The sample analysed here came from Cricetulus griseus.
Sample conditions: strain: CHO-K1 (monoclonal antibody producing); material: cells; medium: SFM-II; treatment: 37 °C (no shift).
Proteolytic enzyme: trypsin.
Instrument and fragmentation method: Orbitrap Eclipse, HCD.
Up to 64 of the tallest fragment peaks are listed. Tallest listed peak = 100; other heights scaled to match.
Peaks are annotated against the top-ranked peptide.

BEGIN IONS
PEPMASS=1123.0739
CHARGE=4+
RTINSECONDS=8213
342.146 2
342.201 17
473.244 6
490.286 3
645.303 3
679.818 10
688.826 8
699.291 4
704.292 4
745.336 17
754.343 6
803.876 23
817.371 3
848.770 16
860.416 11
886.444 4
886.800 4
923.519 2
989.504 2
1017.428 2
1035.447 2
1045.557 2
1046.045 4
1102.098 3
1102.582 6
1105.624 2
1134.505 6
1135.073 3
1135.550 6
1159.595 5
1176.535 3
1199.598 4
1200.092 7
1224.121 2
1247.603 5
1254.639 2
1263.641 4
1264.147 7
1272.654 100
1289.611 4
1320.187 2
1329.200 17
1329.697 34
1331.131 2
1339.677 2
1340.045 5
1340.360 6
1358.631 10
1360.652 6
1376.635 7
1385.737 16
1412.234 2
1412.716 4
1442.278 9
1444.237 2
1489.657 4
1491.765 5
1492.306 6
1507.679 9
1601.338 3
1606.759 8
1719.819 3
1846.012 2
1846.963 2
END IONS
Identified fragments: 490.286 y4, 989.504 y8, 1102.582 y9, 1846.012 y16, 923.519 y16(2+), 1045.557 y18(2+), 1102.098 y19(2+), 1159.595 y20(2+), 1224.121 y21(2+), 1272.654 y22(2+), 848.770 y22(3+), 1329.200 y23(2+), 1385.737 y24(2+), 1442.278 y25(2+), 1339.677 y35(3+), 342.201 b3, 473.244 b4, 1176.535 b10, 1289.611 b11, 1376.635 b12, 1507.679 b13, 1606.759 b14, 1719.819 b15, 1263.641 y22-H2O(2+), 1264.147 y22-NH3(2+), 1320.187 y23-H2O(2+), 1358.631 b12-H2O, 1489.657 b13-H2O, 704.292 internal-PYQGEE, 1329.697 y23(2+) iso1
Putative IDs:
1) VLEMPYQGEELSMVILLPEDIEDESTGLKKIEEQLTLEK | 0.90
Formula: C198H326N44O69S2 | Calculated mass: 4488.2795 Da | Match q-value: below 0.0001 | Species: Cricetulus griseus | Neutral mass: 4488.266 Da